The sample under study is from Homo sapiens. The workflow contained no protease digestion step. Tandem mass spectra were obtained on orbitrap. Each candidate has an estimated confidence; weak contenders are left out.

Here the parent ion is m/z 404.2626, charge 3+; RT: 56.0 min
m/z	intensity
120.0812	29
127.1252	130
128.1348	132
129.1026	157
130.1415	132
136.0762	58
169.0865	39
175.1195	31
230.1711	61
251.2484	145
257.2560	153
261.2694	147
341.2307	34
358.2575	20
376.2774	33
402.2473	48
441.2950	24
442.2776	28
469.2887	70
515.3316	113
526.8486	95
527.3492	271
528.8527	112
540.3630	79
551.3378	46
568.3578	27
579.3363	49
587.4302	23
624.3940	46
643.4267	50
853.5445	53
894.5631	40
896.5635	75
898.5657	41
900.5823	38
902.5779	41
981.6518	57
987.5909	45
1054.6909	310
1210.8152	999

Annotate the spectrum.
* 515.3316 = y4+
* 540.3630 = a5+
* 469.2887 = b4+
* 643.4267 = y5+
* 402.2473 = y3+
* 341.2307 = b3+
* 175.1195 = y1+
* 568.3578 = b5+
* 441.2950 = a4+

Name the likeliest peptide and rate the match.
RLAQVKLLNR
Estimated confidence: high, 99%

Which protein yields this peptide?
ER membrane protein complex subunit 1 (EMC1, Q8N766), residues 981 to 990.

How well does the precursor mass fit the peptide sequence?
The error is -0.8 ppm relative to the theoretical m/z of 404.2629.

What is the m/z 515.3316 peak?
The ion y4+ gives the peak at m/z 515.3316; it corresponds to the last 4 residues (LLNR), charge 1+.

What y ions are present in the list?
y1, y3, y4 and y5.